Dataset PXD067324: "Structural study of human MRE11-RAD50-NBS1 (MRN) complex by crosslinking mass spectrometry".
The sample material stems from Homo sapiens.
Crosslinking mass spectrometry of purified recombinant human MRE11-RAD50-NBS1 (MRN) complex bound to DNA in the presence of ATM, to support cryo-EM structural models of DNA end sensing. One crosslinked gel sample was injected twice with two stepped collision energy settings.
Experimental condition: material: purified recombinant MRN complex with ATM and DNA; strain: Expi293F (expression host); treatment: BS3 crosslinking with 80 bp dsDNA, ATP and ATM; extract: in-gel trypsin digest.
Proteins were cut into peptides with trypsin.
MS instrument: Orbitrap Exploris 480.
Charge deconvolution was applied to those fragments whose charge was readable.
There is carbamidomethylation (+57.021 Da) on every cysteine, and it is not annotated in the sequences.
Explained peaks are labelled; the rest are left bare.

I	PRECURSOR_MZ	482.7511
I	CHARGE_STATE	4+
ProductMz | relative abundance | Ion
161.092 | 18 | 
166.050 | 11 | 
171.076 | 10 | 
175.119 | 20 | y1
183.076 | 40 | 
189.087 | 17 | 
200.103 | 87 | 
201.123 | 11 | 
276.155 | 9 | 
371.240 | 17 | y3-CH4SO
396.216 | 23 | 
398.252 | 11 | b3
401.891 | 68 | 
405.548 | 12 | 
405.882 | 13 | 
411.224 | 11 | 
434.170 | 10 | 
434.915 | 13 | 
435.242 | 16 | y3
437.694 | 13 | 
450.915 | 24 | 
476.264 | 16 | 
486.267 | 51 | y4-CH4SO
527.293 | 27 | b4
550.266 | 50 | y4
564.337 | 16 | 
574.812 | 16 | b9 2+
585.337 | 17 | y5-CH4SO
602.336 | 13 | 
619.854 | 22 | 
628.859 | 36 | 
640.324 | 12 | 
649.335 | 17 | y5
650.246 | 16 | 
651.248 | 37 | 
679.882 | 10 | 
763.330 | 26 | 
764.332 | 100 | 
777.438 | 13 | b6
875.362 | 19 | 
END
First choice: RQLELHKDQMVDIM(+15.99)R [firm]
Modifications: oxidation on M14; Chemical formula: C80H138N26O25S2; Precursor mass error: -0.8 ppm; Explained intensity: 26%; Taxon: Homo sapiens; Residues whose order the peaks leave open: R1-L3, L5-H6, K7-Q9, I13-M14